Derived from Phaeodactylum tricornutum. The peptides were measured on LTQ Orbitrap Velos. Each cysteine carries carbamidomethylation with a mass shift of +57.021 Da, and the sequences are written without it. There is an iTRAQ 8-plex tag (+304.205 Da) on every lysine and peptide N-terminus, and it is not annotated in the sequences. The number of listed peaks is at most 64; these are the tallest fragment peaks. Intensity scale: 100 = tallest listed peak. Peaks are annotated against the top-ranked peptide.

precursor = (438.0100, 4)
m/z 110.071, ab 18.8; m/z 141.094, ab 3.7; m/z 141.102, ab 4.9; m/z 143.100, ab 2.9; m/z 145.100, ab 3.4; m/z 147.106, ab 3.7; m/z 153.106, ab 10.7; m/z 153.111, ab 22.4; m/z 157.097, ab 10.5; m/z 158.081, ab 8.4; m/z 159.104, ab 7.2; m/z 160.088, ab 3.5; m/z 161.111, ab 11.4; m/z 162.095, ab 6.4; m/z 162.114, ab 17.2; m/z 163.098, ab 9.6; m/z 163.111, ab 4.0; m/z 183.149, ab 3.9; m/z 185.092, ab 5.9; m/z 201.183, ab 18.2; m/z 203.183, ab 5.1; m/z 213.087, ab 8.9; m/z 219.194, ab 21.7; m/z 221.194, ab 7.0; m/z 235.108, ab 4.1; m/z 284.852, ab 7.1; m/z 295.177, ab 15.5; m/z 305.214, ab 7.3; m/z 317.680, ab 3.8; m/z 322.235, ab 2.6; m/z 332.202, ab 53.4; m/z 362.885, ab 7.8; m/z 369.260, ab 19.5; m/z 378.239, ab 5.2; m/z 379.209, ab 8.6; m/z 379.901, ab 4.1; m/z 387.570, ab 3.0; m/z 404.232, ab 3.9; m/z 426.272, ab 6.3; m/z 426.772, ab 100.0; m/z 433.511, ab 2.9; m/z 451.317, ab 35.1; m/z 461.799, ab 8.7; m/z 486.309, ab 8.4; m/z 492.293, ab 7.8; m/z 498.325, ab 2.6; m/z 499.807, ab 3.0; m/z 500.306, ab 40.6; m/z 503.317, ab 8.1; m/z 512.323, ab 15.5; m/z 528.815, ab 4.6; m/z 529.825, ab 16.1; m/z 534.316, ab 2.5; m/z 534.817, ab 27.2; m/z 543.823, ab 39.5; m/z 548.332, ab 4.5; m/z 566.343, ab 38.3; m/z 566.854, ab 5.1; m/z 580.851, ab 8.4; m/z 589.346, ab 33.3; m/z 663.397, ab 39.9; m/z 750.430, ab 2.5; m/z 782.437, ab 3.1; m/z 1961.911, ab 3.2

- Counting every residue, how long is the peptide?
  It has 7 residues.

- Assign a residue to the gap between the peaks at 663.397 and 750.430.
  That is a gap of 87.033, so it matches serine (S) (residue mass 87.032).

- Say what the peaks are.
  y_1 at 451.317, y_2 at 566.343, y_3 at 663.397, y_3²⁺ at 332.202, y_4 at 750.430, b_1²⁺ at 369.260, b_2²⁺ at 426.772, b_3²⁺ at 500.306, b_4²⁺ at 543.823, y_2-H2O at 548.332, b_4-H2O²⁺ at 534.817, precursor-H2O⁴⁺ at 433.511, int. SP-CO at 157.097, int. SP at 185.092, int. PD at 213.087, int. FS at 235.108, intact tag at 305.214

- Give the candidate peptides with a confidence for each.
  - KDFSPDK (0.99)

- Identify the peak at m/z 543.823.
  Assignment for m/z 543.823: b_4²⁺, i.e. the first 4 residues (KDFS), charge 2+.

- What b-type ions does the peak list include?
  b1, b2, b3 and b4.

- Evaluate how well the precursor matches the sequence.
  Compared with the calculated m/z (438.0132), the error amounts to -7.3 ppm.